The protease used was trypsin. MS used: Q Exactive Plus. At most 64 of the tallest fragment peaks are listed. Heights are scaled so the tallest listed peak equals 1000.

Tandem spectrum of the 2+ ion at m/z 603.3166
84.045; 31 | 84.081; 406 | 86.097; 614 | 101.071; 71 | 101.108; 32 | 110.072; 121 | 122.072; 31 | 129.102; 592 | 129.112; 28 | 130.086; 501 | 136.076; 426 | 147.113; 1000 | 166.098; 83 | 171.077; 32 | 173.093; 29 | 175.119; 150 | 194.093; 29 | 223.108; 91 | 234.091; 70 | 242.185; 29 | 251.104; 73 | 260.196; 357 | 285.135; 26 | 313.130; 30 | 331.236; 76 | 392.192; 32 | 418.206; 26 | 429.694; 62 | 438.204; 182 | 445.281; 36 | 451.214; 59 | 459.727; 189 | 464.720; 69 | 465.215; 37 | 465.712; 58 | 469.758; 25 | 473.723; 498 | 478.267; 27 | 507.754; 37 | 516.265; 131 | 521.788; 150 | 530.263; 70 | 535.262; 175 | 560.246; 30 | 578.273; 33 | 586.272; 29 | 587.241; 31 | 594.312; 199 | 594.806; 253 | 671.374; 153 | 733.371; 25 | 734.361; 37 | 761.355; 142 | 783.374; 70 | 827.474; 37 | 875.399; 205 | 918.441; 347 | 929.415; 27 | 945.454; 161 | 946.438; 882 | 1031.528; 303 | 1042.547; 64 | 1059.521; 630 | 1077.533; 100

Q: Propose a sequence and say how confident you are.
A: YSQRPENALK 99%

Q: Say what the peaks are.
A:
  84.05 immonium E-18
  84.08 immonium K-17
  86.10 immonium L/I
  101.07 immonium Q
  101.11 immonium K
  129.10 y1-18
  130.09 y1-17
  136.08 immonium Y
  147.11 y1
  223.11 a2
  242.19 y2-18
  251.10 b2
  260.20 y2
  331.24 y3
  429.69 b7-17^2
  438.20 b7^2
  445.28 y4
  464.72 b8-18^2
  465.22 b8-17^2
  469.76 y8-17^2
  473.72 b8^2
  478.27 y8^2
  521.79 y9^2
  530.26 b9^2
  535.26 b4
  594.31 precursor-18^2
  594.81 precursor-17^2
  671.37 y6
  761.36 b6
  827.47 y7
  875.40 b7
  918.44 a8
  929.42 b8-17
  946.44 b8
  1031.53 a9
  1059.52 b9

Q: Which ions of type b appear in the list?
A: b2, b4, b6, b7, b8 and b9.

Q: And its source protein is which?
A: Eukaryotic translation initiation factor 3 subunit A (NEZAVI_LOCUS12718, A0A9P0HMB6), residues 4 to 13.

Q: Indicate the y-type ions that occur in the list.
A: y1, y2, y3, y4, y6, y7, y8 and y9.

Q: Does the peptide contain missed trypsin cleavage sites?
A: Missed sites: 0.